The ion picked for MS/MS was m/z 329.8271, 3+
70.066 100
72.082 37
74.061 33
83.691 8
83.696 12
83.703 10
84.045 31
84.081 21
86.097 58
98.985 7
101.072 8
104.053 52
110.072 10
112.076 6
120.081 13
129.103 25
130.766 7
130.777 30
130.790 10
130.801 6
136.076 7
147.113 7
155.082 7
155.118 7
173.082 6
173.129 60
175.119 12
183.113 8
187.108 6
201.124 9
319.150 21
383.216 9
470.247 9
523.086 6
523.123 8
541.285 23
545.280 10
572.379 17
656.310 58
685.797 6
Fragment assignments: {"V immonium": 72.082, "T immonium": 74.061, "M immonium": 104.053, "H immonium": 110.072, "y1": 175.119, "y3": 383.216, "y4": 470.247, "y5": 541.285, "y6": 656.310}
Best candidate: MTVDASHAR
Assignment confidence: 99%
Modified residues: none | Protein match: Histone deacetylase complex subunit SAP130 (SAP130, Q9H0E3) | Measured neutral mass: 986.459 Da | Stretches of unproven order: M1-V3, H7-A8

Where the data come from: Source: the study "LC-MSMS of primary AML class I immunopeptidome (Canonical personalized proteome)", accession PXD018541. The sample was sourced from Homo sapiens. The sample: material: leukemic blasts; clinical group: acute myeloid leukemia; extract: MHC class I peptides. Data were acquired on peptides that had not been treated with a protease. Instrument = Q Exactive HF.